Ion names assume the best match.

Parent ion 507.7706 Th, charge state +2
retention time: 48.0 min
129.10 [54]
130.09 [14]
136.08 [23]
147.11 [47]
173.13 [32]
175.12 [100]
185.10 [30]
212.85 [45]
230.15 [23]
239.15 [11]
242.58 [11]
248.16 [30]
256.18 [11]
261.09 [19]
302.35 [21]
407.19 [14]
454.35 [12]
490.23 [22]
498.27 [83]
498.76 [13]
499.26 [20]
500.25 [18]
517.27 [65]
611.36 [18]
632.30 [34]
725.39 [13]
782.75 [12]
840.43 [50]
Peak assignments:
175.12  y1 +R
517.27  y4 +IND
632.30  y5 +D
185.10  b1 +[Formyl]-R
498.27  b4 +VVD
611.36  b5 +I
725.39  b6 +N
840.43  b7 +D
500.25  y4-NH3
256.18  a2
498.76  precursor-H2O(2+)
499.26  precursor-NH3(2+)
Leading candidate: [Formyl]-RVVDINDR (55%)

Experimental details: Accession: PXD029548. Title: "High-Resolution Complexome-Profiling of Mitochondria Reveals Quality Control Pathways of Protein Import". The sample originates from Saccharomyces cerevisiae. Conditions of this sample: material: isolated mitochondria; extract: digitonin-solubilised protein complexes, blue native gel slice; fraction: gel slice 113. Cleaved with trypsin. The mass spectrometer was Orbitrap Exploris 480.